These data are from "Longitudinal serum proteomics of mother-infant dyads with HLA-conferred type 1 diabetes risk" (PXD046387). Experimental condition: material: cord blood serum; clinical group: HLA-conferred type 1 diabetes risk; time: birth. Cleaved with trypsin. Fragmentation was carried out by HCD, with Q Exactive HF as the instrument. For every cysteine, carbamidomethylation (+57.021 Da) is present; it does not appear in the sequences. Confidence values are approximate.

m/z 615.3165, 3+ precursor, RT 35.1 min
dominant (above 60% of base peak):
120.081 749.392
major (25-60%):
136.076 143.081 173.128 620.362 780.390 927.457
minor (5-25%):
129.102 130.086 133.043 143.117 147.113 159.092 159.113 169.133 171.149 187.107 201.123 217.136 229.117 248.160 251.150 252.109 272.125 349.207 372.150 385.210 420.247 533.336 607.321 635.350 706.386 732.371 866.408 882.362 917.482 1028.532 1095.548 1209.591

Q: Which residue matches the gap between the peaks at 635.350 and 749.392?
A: A residue mass of 114.043, that of asparagine (N), matches the observed gap of 114.042.

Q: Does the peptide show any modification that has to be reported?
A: Yes. What should be reported: carbamylation on the N-terminus.

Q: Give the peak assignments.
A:
y1: 147.113
y2: 248.160
y3: 349.207
y4: 420.247
y6: 620.362
y7: 780.390
y8: 927.457
y10: 1095.548
y11: 1209.591
b1: 143.081
b2: 272.125
b3: 385.210
b5: 635.350
b6: 749.392
b8: 917.482
y1-H2O: 129.102
y1-NH3: 130.086
b6-NH3: 732.371
int. SL-CO: 173.128
int. SL: 201.123
int. LH: 251.150
int. HN: 252.109
imm(F): 120.081
imm(C(cam)): 133.043

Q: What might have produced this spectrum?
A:
- [+43.0058]-VELLHNPAFCSLATTK (0.85)
- another sequence or form (0.15)

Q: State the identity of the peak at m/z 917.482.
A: The annotation at m/z 917.482 is b8, which stands for the first 8 residues (VELLHNPA), charge 1+.

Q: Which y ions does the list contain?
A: y1, y2, y3, y4, y6, y7, y8, y10 and y11.

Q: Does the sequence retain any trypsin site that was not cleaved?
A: None.